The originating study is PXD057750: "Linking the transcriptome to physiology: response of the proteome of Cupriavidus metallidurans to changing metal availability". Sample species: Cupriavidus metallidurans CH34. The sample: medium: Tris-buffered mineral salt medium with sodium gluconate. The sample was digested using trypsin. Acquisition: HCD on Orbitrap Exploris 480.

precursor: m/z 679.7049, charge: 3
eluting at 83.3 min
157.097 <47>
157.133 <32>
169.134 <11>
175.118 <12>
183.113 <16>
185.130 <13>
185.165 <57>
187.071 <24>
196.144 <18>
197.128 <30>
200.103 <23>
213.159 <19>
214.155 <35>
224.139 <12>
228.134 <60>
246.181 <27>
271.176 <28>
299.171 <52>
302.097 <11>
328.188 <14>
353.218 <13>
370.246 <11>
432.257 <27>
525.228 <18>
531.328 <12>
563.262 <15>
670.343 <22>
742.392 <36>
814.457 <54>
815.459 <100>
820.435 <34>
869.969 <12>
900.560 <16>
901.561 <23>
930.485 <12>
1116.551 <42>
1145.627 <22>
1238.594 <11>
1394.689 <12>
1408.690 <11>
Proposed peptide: VGAAVGVGPDNDERVELLVK (confidence 0.90)
PTMs: none
Chemical formula: C88H149N25O30
Mass error: +1.3 ppm
Explained intensity: 31%
Cleavages seen: 6 of 19
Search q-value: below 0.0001
Protein: Inosine-5'-monophosphate dehydrogenase (guaB, Q1LND2)
Protein's organism: Cupriavidus metallidurans
Explained peaks: 246.181 = y2+; 742.392 = y13++; 820.435 = y15++; 869.969 = y16++; 157.097 = b2+; 228.134 = b3+; 299.171 = b4+; 271.176 = a4+; 200.103 = internal GAA